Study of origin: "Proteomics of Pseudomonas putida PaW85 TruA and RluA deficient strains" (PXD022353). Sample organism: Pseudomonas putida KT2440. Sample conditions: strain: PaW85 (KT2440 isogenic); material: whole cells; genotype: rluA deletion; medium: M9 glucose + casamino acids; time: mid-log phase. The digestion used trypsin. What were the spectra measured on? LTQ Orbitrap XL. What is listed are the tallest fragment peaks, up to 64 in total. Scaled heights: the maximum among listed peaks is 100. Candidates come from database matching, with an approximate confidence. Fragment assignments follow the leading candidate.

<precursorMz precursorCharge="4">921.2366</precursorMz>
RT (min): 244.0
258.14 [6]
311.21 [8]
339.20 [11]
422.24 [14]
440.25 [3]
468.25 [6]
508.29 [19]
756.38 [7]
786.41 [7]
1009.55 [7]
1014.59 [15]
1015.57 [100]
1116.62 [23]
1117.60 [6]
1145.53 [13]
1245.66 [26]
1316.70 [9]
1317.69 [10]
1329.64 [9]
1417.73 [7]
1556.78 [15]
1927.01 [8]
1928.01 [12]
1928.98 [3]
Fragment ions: [(1015.57, "y9"), (508.29, "y9^2+"), (1116.62, "y10 +T"), (1245.66, "y11 +E"), (1316.70, "y12 +A"), (258.14, "b3 +GTV"), (1927.01, "b18"), (468.25, "b5-NH3"), (339.20, "internal LPAG"), (440.25, "internal PAGIT"), (1317.69, "y12 isotope"), (1928.01, "b18 isotope")]
Candidate: GTVLNLALGFSHPVDYELPAGITAETPSQ[Deamidated]TDILIK
P(correct): 50%
Close rivals: none found
Neutral mass: 3680.917 Da